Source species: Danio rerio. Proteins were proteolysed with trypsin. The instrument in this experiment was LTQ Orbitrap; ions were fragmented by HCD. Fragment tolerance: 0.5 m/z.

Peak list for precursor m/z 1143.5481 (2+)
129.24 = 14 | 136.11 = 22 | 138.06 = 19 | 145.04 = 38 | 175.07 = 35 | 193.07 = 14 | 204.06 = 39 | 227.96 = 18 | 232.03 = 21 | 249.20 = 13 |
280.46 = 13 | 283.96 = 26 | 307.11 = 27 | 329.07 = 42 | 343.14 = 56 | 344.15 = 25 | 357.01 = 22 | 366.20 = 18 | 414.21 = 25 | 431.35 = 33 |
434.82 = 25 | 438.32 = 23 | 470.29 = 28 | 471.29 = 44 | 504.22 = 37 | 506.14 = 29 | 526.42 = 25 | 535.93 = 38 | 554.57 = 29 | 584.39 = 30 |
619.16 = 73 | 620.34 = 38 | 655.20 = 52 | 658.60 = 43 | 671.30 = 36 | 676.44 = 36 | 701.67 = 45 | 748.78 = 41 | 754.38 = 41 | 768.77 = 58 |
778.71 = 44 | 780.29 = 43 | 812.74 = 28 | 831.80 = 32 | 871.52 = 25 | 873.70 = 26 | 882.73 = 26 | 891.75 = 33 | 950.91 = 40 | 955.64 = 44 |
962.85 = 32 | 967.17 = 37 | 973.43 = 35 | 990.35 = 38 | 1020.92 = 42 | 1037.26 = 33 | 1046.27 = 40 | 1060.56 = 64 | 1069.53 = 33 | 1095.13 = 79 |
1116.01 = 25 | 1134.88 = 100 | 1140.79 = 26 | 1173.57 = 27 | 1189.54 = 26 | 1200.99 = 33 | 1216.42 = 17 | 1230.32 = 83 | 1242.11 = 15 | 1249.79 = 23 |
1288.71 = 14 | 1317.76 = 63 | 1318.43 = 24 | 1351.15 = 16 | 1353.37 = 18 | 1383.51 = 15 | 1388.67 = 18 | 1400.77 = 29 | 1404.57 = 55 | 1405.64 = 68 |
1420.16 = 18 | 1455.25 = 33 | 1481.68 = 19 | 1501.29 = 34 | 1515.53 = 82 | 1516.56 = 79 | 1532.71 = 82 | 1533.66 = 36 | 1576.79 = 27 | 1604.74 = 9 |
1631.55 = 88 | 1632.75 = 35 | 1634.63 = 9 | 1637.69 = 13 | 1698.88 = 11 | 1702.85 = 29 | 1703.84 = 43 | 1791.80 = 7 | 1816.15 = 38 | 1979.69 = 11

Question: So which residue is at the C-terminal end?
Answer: Residue: arginine (R).

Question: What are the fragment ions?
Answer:
175.07 y1+
343.14 b3+
471.29 b4+
504.22 y4+
584.39 b5+
619.16 y5+
620.34 y5+ M+1
655.20 b6+
754.38 b7+
1060.56 y9+
1134.88 parent-H2O++
1317.76 y11+
1404.57 y12+
1532.71 y13+
1533.66 y13+ M+1
1631.55 y14+
1702.85 y15+
1816.15 y16+

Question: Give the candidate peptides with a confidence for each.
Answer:
1) NDLQLAVQSEQDNLVDAEER [98%]

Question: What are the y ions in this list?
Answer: y1, y4, y5, y9, y11, y12, y13, y14, y15 and y16.

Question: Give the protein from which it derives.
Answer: Slow myosin heavy chain 1 isoform X1 (smyhc1, A0ACD6B7H9), residues 887 to 906.